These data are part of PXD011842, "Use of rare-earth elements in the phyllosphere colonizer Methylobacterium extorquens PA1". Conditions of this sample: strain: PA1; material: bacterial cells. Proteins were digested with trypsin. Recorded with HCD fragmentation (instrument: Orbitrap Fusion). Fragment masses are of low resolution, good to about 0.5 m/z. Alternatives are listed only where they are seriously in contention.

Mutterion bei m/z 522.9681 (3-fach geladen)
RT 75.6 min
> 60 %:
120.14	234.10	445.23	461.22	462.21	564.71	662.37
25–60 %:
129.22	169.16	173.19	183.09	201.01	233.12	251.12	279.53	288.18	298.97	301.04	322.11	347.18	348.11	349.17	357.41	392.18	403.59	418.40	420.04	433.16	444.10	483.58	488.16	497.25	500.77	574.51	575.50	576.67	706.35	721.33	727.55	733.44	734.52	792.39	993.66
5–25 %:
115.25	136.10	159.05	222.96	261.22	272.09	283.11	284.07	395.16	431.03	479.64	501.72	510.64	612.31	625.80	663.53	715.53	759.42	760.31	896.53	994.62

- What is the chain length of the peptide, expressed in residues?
  The peptide has 14 residues.

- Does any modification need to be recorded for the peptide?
  No modifications to list.

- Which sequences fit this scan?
  1. LPLHLPYASLLDSK (prob. 0.99)

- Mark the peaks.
  234.10: y2, 462.21: y4, 461.22: b4, 662.37: y6, 497.25: y9^2 or b9^2, 575.50: y5, 574.51: b5, 733.44: y7, 993.66: y9, 727.55: y13^2, 288.18: y5^2 or b5^2, 183.09: a2, 994.62: y9 M+1, 136.10: imm(Y), 663.53: y6 M+1, 896.53: y8

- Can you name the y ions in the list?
  y2, y4, y5, y6, y7, y8, y9 and y13.

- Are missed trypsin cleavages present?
  No missed sites.

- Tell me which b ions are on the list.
  b4 and b5.